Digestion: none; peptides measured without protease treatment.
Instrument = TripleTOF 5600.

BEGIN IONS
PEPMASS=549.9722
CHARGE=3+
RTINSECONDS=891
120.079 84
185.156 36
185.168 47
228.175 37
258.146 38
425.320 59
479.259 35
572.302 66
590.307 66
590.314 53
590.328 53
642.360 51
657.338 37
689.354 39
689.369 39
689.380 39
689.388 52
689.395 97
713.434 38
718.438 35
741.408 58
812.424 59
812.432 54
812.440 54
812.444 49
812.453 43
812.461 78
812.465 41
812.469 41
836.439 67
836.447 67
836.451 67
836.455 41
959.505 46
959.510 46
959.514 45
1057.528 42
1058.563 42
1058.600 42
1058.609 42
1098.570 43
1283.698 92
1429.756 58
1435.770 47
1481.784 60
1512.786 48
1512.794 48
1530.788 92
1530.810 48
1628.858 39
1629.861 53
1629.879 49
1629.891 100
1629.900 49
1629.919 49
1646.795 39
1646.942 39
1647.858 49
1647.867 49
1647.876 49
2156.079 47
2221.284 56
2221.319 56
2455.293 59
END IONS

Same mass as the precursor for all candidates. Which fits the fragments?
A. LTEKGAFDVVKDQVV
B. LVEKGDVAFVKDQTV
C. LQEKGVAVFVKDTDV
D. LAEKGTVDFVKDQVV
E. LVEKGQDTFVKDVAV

Choice B (LVEKGDVAFVKDQTV). Count the b and y ions that match: 1 for A, 11 for B, 1 for C, 1 for D and 2 for E.

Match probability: 0.99
Assigned peaks:
ion	m/z
immonium F	120.079
a2	185.168
y13^3+	479.259
y5-H2O	572.302
y5	590.314
b6	642.360
y6	689.380
b7	741.408
b8	812.453
y7	836.451
b9	959.514
b10	1058.600
b12-H2O	1283.698
b13	1429.756
y13	1435.770
b14-H2O	1512.794
b14	1530.810
prec	1647.876